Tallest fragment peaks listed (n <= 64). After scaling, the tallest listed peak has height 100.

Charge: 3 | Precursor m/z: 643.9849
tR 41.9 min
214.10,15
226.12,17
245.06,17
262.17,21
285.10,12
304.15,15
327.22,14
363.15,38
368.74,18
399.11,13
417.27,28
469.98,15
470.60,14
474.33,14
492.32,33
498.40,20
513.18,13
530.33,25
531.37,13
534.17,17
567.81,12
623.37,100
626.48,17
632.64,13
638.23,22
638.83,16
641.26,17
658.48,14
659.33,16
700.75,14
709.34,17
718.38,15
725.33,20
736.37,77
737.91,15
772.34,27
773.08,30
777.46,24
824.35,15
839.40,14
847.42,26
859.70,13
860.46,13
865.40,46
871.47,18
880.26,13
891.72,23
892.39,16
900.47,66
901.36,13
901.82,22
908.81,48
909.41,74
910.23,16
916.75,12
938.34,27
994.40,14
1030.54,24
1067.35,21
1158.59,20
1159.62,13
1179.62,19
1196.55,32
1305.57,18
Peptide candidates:
#1 IGTDTHFQGSNNQLLER, probability 0.99
Precursor error: -0.6 ppm
Matched intensity: 24%
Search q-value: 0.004
Precursor neutral mass: 1928.933 Da
Stretches of unproven order: G2-H6, F7-Q8, G9-N12, E16-R17
Peak labels: 304.15 [y2+], 417.27 [y3+], 530.33 [y4+], 638.23 [precursor-H2O+++], 658.48 [y5+], 700.75 [b13++], 871.47 [y15-H2O++], 900.47 [b8+], 901.36 [b8+ 13C], 909.41 [y16++], 1030.54 [y9+], 1158.59 [y10+ or b11+], 1305.57 [y11+]

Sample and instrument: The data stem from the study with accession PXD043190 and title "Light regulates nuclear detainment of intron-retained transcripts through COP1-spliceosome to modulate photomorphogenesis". Sample species: Arabidopsis thaliana. The sample: genotype: DCS6 overexpression (YFP tag); treatment: immunoprecipitation bait DCS6 (YFP tag). The digest was prepared with trypsin. Run on Orbitrap Fusion, fragmented with HCD. MS2 resolution: low (0.5 m/z tolerance).